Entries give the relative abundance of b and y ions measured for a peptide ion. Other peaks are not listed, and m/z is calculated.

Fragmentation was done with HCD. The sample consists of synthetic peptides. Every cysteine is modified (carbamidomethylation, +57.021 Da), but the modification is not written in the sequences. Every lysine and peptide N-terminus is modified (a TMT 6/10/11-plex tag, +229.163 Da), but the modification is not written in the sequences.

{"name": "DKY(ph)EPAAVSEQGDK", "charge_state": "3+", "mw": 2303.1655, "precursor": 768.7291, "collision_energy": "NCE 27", "productMz": [376.276,446.732,531.785,537.767,548.324,586.294,621.812,657.331,676.383,706.865,750.381,805.425,814.902,878.932,892.457,964.956,980.495,991.526,1062.563,1074.527,1230.653], "intensity": [35,6,5,38,28,6,32,61,21,100,20,15,33,34,43,19,8,12,7,10,10], "annotation": ["y1","y6^2+","y8^2+","b4^2+","y3","b5^2+","b6^2+","b7^2+","y4","b8^2+","b9^2+","y5","b10^2+","b11^2+","y6","b13^2+","y13^2+","y7","y8","b4","y10"]}

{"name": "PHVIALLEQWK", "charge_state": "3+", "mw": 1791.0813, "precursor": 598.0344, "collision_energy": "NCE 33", "productMz": [232.645,281.681,282.179,338.721,345.710,374.239,376.276,430.781,464.282,487.323,551.845,562.355,563.350,615.874,676.434,690.414,708.914,747.471,819.456,860.556,932.540,973.640,1102.682,1230.741], "intensity": [3,2,10,17,2,100,37,33,7,6,7,37,18,2,7,18,1,17,16,15,5,4,3,1], "annotation": ["b2^2+","y2^2+","b3^2+","b4^2+","y3^2+","b5^2+","y1","b6^2+","b2","b7^2+","b8^2+","y2","b3","b9^2+","b4","y3","b10^2+","b5","y4","b6","y5","b7","b8","b9"]}

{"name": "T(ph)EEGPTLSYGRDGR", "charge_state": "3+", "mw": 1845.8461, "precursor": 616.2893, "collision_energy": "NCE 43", "productMz": [175.119,232.140,347.167,362.180,405.696,411.184,462.238,540.227,560.290,561.289,589.799,669.269,718.842,726.291,810.385], "intensity": [22,100,9,6,5,5,4,2,2,9,18,4,6,12,6], "annotation": ["y1","y2","y3","y6^2+","y7^2+","b1","y8^2+","b2","y5","y10^2+","y11^2+","b3","y13^2+","b4","y7"]}

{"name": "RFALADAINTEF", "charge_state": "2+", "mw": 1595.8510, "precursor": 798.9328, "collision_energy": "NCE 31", "productMz": [166.086,295.129,386.271,396.177,452.266,487.785,510.219,533.340,544.327,601.348,604.377,651.872,716.393,788.498,903.525,974.562,1087.646,1201.689,1302.737,1431.779], "intensity": [7,5,4,4,100,43,3,2,39,94,4,46,80,7,54,44,40,30,6,4], "annotation": ["y1","y2","b1","y3","b6^2+","b7^2+","y4","b2","b8^2+","b9^2+","b3","b10^2+","b11^2+","b5","b6","b7","b8","b9","b10","b11"]}

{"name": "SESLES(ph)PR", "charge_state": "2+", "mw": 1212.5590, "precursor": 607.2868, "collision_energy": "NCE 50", "productMz": [175.119,272.172,317.202,446.245,533.277,646.361,775.404], "intensity": [100,91,25,49,78,23,10], "annotation": ["y1","y2","b1","b2","b3","b4","b5"]}